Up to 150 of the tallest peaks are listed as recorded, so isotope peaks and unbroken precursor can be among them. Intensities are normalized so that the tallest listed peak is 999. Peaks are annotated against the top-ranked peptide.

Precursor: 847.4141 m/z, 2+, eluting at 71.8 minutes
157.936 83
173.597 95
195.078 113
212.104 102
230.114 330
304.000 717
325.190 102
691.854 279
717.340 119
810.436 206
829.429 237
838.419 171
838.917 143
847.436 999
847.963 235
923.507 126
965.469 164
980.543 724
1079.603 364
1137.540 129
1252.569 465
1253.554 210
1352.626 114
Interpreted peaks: 965.469 = y8 | 1137.540 = y10 +GD | 1252.569 = y11 +D | 230.114 = b2 +QT | 212.104 = b2-H2O | 325.190 = b3-H2O | 838.419 = precursor-H2O²⁺ | 838.917 = precursor-H2O²⁺+i
Peptide matches:
* QTLVDGDGPVTYWSR (prob. 90%)
Error: +1.7 ppm
Explained intensity: 26%
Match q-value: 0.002
Protein match: Cellular retinoic acid-binding protein (crabp1a, Q7T0F4)
Residues: 99-113
Order taken from the database: Q1-T2, L3-V4, G6-D7, G8-R15

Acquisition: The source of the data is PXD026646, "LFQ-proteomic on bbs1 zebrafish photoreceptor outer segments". The sample was obtained from Danio rerio. Proteolytic enzyme: trypsin. Spectra from Q Exactive HF, fragmentation method HCD.